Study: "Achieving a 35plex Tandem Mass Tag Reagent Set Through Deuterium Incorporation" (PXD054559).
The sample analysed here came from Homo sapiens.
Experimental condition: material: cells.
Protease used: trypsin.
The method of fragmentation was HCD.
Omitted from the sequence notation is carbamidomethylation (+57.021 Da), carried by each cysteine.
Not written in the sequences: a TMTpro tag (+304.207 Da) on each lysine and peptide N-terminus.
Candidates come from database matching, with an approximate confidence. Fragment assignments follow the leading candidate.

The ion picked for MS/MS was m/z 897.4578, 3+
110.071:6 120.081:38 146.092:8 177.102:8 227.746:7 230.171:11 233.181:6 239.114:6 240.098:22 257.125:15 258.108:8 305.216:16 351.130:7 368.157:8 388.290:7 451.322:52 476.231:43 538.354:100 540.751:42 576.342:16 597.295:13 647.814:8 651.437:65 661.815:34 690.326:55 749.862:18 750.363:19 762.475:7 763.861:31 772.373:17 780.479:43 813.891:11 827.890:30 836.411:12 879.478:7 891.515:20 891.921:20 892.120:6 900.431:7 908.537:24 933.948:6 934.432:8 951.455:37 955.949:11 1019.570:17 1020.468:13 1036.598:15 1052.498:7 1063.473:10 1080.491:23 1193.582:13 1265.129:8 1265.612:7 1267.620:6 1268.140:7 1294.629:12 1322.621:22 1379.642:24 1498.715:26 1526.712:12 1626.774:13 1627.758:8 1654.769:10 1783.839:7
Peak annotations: y1 = 451.322; y2 = 538.354; y3 = 651.437; y4 = 780.479; y5 = 908.537; y6 = 1036.598; b2 = 576.342; b5 = 951.455; b5^2+ = 476.231; b6 = 1080.491; b6^2+ = 540.751; b7 = 1193.582; b7^2+ = 597.295; b8 = 1322.621; b8^2+ = 661.815; b9 = 1379.642; b9^2+ = 690.326; b10 = 1526.712; b10^2+ = 763.861; b11 = 1654.769; b11^2+ = 827.890; b12^2+ = 891.921; b13^2+ = 955.949; b14^2+ = 1020.468; y4-18 = 762.475; y5-17 = 891.515; y6-17 = 1019.570; b5-17 = 934.432; b6-17 = 1063.473; a6 = 1052.498; a8 = 1294.629; a10 = 1498.715; a11 = 1626.774; int. QE-18 = 240.098; int. QQ = 257.125; int. QE = 258.108; Imm-F = 120.081; intact tag = 305.216
Candidates:
1) RDEMDELEGFQQQELSK [very high]
Mods: only the fixed ones
Formula: C102[13C]14H186N26[15N]4O40S
Matched intensity: 81%
Bond coverage: 13 of 16
Source protein: Golgin subfamily A member 1 (GOLGA1, Q92805)
Location: 167-183
Observed mass: 2689.352 Da
Order not shown by the fragments: R1-D2, E3-D5